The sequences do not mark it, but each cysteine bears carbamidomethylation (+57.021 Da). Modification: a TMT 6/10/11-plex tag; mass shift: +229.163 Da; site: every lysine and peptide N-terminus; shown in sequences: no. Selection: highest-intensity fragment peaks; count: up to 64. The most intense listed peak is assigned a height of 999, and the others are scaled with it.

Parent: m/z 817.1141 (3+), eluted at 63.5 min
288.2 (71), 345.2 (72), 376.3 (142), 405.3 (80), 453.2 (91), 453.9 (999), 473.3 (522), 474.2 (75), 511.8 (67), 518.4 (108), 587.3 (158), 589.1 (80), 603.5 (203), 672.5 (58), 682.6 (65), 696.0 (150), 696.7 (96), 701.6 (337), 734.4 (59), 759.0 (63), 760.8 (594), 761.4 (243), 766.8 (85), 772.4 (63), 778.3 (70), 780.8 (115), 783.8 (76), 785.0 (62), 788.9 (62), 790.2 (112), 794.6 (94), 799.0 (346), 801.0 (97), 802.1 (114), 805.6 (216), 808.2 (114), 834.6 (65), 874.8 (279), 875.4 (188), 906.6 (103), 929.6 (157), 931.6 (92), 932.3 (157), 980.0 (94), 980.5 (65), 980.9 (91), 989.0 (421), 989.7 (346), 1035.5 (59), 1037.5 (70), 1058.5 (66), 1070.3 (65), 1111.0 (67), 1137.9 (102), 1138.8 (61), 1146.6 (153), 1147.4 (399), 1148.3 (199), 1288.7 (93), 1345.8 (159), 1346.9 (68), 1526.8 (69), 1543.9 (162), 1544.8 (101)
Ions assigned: {"y1": 376.3, "b4^2+": 453.9, "y2": 473.3, "y2 isotope": 474.2, "b5^2+": 518.4, "y3 or b1": 587.3, "b7^2+": 603.5, "b8^2+": 696.7, "y4": 701.6, "b9^2+": 760.8, "y11^2+": 772.4, "b11^2+": 874.8, "b4": 906.6, "y6": 929.6, "y14^2+ or b12^2+": 932.3, "b13-H2O^2+": 980.0, "b13^2+": 989.0, "b5": 1035.5, "b14^2+": 1037.5, "y7": 1058.5, "y11-NH3": 1526.8, "y11": 1543.9, "y11 isotope": 1544.8}
Interpretation: KGFN[Deamidated]EGLWEIDNNPK (secure)
Elemental formula: C103[13C]12H176N23[15N]3O32
Mass error: -2.2 ppm
Share of listed intensity explained: 51%
Protein match: PC4 and SFRS1-interacting protein (Psip1, Q99JF8)
Protein positions: 75-89

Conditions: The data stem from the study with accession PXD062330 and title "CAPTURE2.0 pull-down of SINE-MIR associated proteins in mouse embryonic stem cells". Sample origin: Mus musculus. Sample details: strain: embryonic stem cells; material: cells; extract: CAPTURE2.0 biotin pull-down (biotinylated dCas9 with MIR-targeting sgRNAs). The peptides come from proteins digested with trypsin. Setup: Orbitrap Eclipse, CID. Low-resolution MS/MS; allow 0.5 m/z on fragment masses.